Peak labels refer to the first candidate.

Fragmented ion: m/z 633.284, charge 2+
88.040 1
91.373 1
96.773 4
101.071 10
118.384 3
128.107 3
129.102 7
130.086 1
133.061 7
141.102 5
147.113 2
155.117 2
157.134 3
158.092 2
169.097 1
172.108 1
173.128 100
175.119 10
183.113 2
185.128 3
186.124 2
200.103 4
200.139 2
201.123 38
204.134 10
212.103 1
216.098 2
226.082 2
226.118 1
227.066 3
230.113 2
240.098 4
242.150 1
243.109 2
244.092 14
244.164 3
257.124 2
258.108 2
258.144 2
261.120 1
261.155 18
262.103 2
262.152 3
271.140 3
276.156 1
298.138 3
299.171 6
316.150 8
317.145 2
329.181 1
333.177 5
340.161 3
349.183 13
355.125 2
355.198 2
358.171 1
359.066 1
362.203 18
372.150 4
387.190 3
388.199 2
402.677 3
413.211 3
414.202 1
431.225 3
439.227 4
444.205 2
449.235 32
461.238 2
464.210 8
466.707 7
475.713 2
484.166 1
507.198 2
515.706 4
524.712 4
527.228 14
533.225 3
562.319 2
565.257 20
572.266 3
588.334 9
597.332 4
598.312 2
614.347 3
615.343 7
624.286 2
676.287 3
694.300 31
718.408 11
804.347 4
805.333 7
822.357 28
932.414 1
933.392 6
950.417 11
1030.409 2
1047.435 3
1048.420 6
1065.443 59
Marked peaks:
175.119  y(1) +R
262.152  y(2) +S
349.183  y(3) +S
464.210  y(4) +D
565.257  y(5) +T
694.300  y(6) +E
822.357  y(7) +Q
950.417  y(8) +Q
475.713  y(8)++
1065.443  y(9) +D
533.225  y(9)++
201.123  b(2) +TV
316.150  b(3) +D
444.205  b(4) +Q
572.266  b(5) +Q
158.092  y(1)-NH3
676.287  y(6)-H2O
804.347  y(7)-H2O
805.333  y(7)-NH3
402.677  y(7)-H2O++
932.414  y(8)-H2O
933.392  y(8)-NH3
466.707  y(8)-H2O++
1047.435  y(9)-H2O
1048.420  y(9)-NH3
524.712  y(9)-NH3++
183.113  b(2)-H2O
298.138  b(3)-H2O
173.128  a(2)
216.098  int. DQ-CO
230.113  int. QE-CO
240.098  int. QE-H2O
244.092  int. DQ
257.124  int. QQ
258.108  int. QE
372.150  int. DQQ
88.040  immonium D
101.071  immonium Q
Top candidate: TVDQQETDSSR, high, 99%
Calculated monoisotopic mass: 1264.5531 Da | Bonds covered: 9 of 10 | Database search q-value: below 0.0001 | Precursor neutral mass: 1264.553 Da

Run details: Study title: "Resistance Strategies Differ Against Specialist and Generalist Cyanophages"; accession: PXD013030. Protease: trypsin. Which instrument and fragmentation? Q Exactive and HCD.